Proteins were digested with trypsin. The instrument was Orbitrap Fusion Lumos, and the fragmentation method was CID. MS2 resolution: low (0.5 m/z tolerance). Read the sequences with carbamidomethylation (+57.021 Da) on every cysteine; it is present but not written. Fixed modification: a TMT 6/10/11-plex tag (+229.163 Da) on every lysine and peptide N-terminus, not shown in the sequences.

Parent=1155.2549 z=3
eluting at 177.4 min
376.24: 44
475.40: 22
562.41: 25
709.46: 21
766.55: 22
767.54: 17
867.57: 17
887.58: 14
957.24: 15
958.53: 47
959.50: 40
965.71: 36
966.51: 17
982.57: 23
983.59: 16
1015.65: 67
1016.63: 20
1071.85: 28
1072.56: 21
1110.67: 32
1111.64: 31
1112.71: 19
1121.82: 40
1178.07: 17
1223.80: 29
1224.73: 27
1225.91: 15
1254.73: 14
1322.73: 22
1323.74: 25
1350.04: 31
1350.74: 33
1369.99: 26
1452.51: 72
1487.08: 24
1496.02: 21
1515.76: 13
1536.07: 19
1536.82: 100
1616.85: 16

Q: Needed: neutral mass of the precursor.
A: The calculation (m/z − 1.00728) × 3 returns 3462.743 Da.

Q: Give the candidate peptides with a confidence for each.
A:
  ENGLDEAGPGDETTGQEVIVIQDTGFSVK (0.99)

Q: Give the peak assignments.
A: 376.24: y(1); 475.40: y(2); 562.41: y(3); 709.46: y(4); 766.55: y(5); 867.57: y(6); 887.58: b(6) or y(14)-H2O++; 958.53: b(7); 965.71: b(17)++; 982.57: y(7); 983.59: y(7) M+1; 1071.85: b(19)++; 1110.67: y(8); 1178.07: b(21)++; 1223.80: y(9); 1224.73: y(9) M+1; 1322.73: y(10); 1350.04: b(24)++; 1536.07: b(28)-H2O++